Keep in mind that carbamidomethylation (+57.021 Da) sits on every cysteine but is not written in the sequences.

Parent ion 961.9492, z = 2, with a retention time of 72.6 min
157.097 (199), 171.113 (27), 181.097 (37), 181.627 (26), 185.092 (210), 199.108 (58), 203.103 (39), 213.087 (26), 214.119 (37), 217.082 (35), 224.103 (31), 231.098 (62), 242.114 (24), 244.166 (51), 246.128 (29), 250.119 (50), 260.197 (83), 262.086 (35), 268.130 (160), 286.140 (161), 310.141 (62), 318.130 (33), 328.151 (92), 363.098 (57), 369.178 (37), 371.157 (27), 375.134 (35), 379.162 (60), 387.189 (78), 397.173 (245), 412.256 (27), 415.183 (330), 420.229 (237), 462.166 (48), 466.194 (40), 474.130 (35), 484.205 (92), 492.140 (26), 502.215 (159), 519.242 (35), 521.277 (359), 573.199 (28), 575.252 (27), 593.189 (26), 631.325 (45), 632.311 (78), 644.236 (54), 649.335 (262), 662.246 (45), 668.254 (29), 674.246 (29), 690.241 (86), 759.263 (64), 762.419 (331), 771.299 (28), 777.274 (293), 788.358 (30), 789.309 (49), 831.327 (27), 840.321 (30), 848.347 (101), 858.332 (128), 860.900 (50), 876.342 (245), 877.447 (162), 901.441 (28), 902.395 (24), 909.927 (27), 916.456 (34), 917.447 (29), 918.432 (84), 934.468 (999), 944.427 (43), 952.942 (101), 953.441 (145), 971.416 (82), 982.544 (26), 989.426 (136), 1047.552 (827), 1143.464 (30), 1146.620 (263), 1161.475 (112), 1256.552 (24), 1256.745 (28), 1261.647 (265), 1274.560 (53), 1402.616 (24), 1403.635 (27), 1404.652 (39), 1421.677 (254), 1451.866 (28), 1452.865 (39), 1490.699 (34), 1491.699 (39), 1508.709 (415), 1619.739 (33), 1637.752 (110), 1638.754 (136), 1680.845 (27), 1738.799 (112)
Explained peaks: 157.097 = a2; 171.113 = internal-LG; 181.097 = internal-PT-H2O; 185.092 = b2; 199.108 = internal-PT; 203.103 = internal-TE-CO; 213.087 = internal-TE-H2O; 217.082 = internal-ES; 231.098 = internal-TE; 260.197 = y2; 262.086 = internal-TC; 268.130 = b3-H2O; 286.140 = b3; 310.141 = internal-PTE-H2O; 318.130 = internal-TES; 328.151 = internal-PTE; 363.098 = internal-SCD; 375.134 = internal-CDV; 387.189 = a4; 397.173 = b4-H2O; 415.183 = b4; 420.229 = y3; 462.166 = internal-SCDV; 484.205 = b5-H2O; 492.140 = internal-ESCD; 502.215 = b5; 521.277 = y4; 631.325 = y11++; 632.311 = y5-NH3; 644.236 = b6-H2O; 649.335 = y5; 662.246 = b6; 690.241 = internal-PTESCD; 759.263 = b7-H2O; 762.419 = y6; 777.274 = b7; 848.347 = a8; 858.332 = b8-H2O; 860.900 = y15-H2O++; 876.342 = b8; 877.447 = y7; 916.456 = y8-H2O; 917.447 = y8-NH3; 918.432 = y16++; 934.468 = y8; 952.942 = p-H2O++; 953.441 = p-NH3++; 971.416 = b9-H2O; 989.426 = b9; 1047.552 = y9; 1143.464 = b11-H2O; 1146.620 = y10; 1161.475 = b11; 1256.552 = b12-H2O; 1261.647 = y11; 1274.560 = b12; 1402.616 = b13; 1404.652 = y12-NH3; 1421.677 = y12; 1490.699 = y13-H2O; 1491.699 = y13-H2O 13C; 1508.709 = y13; 1619.739 = y14-H2O; 1637.752 = y14; 1638.754 = y14 13C; 1738.799 = y15
Best hit: SPTESCDVLGDIQTCIK
How sure: 0.99
PTMs: only the fixed ones
Calculated monoisotopic mass: 1921.8761 Da
Bonds covered: 15 of 16
Measured neutral mass: 1921.884 Da
Residues whose order the peaks leave open: I16-K17

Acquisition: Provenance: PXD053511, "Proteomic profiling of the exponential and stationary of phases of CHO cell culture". Sample source (organism): Cricetulus griseus. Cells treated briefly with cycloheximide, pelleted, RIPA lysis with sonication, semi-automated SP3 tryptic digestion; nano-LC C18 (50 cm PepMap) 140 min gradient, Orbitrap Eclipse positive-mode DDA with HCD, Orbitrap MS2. Recorded for this sample: strain: CHO-K1GS (non-antibody producing); material: cell pellet; medium: CD FortiCHO with 4 mM L-glutamine; treatment: cycloheximide before harvest; dose: 100 µg/ml for 5 min; time: 96 h (exponential phase). The digest was prepared with trypsin. MS2 spectra: HCD, acquired on Orbitrap Eclipse.